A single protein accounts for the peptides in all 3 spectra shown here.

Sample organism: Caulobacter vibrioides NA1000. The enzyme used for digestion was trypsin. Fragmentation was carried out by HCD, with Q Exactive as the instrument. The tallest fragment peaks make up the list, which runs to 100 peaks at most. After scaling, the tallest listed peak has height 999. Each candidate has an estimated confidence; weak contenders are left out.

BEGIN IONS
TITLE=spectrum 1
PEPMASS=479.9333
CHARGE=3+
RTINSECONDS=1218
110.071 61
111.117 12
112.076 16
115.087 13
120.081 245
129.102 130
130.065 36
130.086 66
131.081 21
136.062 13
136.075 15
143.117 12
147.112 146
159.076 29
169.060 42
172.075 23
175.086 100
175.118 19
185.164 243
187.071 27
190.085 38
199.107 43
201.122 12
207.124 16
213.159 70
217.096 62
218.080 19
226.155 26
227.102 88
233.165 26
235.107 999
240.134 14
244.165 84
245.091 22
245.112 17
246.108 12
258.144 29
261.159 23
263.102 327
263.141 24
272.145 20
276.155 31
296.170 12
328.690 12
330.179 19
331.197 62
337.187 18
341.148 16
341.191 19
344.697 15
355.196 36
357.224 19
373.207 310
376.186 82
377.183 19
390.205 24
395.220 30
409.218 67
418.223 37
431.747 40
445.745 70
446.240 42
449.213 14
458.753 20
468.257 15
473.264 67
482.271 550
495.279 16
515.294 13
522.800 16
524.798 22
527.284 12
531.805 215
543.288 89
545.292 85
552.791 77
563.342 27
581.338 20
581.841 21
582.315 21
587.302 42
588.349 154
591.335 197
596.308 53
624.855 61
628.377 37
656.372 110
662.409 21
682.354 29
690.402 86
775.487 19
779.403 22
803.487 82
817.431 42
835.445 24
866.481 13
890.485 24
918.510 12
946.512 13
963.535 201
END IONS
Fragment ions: a2 235.107 | y8^2+ 482.271 | b2 263.102 | y3 373.207 | imm(F) 120.081 | int LV-CO 185.164 | y9^2+ 531.805 | y8 963.535 | int PSRLH 591.335 | y10^2+ 588.349 | y1 147.112 | y1-H2O 129.102 | int PE 227.102 | b3 376.186 | int LV 213.159 | y8-H2O^2+ 473.264 | y1-NH3 130.086 | imm(H) 110.071 | int PE-CO 199.107 | y3-H2O 355.196 | y2 276.155 | y2-H2O 258.144 | int FL-CO 233.165 | int FL 261.159 | b2-H2O 245.091 | int SRL 357.224 | int PSR 341.191 | y9-H2O^2+ 522.800 | y8-NH3 946.512 | y7 866.481
Match: DFLVPSRLHPEK, probability 0.99

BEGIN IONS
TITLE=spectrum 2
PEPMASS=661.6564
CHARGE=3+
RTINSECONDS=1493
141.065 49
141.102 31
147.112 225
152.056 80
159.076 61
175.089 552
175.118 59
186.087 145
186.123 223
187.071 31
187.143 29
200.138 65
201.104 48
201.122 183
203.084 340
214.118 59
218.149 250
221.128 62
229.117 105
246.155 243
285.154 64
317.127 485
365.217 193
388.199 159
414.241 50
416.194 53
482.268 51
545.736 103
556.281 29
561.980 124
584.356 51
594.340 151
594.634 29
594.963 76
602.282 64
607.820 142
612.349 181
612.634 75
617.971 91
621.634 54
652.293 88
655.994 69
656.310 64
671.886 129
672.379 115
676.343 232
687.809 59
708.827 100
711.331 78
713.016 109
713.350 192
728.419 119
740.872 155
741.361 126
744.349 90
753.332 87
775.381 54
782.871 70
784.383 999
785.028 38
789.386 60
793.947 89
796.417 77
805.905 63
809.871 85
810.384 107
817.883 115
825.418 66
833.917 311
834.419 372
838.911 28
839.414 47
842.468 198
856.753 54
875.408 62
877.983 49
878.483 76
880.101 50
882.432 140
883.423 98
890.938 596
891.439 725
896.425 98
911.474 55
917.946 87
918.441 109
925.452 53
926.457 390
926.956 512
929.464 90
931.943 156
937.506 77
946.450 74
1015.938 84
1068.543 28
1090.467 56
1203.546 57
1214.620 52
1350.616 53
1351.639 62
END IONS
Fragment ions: y14^2+ 784.383 | y16^2+ iso1 891.439 | y16^2+ 890.938 | a2 175.089 | y17^2+ iso1 926.956 | b3 317.127 | y17^2+ 926.457 | y15^2+ iso1 834.419 | b2 203.084 | y15^2+ 833.917 | y2 218.149 | y12^2+ 676.343 | y1 147.112 | int NV-CO 186.123 | y3 365.217 | y2-NH3 201.122 | a4 388.199 | y13^2+ 740.872 | int AN 186.087 | y11^2+ 607.820 | y16-NH3^2+ 882.432 | y17-NH3^2+ iso1 918.441 | y17^3+ 617.971 | b14^2+ 753.332 | y17-NH3^2+ 917.946 | b15^2+ 809.871 | y2-H2O 200.138 | int ANV 285.154 | int NV 214.118 | y14-H2O^2+ 775.381 | b4 416.194 | y11 1214.620 | y15^3+ 556.281
Match: MANVSEHFRDGGFGLFAK, probability 0.99

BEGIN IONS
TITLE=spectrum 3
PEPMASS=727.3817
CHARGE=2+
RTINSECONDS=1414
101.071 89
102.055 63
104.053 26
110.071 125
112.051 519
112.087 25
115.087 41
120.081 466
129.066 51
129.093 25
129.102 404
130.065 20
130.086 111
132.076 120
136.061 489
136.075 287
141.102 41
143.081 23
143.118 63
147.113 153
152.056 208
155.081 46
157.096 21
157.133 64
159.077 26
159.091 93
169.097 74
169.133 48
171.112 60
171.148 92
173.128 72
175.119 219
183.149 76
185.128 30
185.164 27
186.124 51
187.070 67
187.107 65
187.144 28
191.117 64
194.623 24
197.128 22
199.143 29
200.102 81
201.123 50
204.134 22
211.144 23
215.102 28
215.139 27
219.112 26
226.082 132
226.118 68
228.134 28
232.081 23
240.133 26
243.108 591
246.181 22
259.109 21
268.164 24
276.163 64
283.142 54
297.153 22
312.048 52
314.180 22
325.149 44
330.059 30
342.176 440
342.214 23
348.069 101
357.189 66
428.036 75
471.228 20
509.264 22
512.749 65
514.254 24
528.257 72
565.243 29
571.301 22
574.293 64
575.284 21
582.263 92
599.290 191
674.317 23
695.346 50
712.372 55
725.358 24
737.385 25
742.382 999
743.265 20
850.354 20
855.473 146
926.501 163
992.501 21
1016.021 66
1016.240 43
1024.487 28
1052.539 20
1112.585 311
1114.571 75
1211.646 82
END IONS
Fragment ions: y8 742.382 | b2 243.108 | b3 342.176 | y11 1112.585 | y1 175.119 | b5 599.290 | y10 926.501 | y9 855.473 | b2-NH3 226.082 | imm(W) 159.091 | b5-NH3 582.263 | imm(Q) 101.071 | y12 1211.646 | b4 528.257 | int VWA 357.189 | y6 574.293 | b6 712.372 | b6-NH3 695.346 | b3-NH3 325.149 | imm(R-NH3) 112.087 | y8-NH3 725.358 | a5 571.301 | a3 314.180
Match: NQVWAIPAPTGGSR, probability 0.99

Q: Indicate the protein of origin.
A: Aspartate--tRNA(Asp/Asn) ligase (aspS, Q9A734).

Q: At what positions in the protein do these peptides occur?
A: DFLVPSRLHPEK (179-190), MANVSEHFRDGGFGLFAK (316-333), NQVWAIPAPTGGSR (341-354).

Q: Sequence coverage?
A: 7% (44 of 609 residues).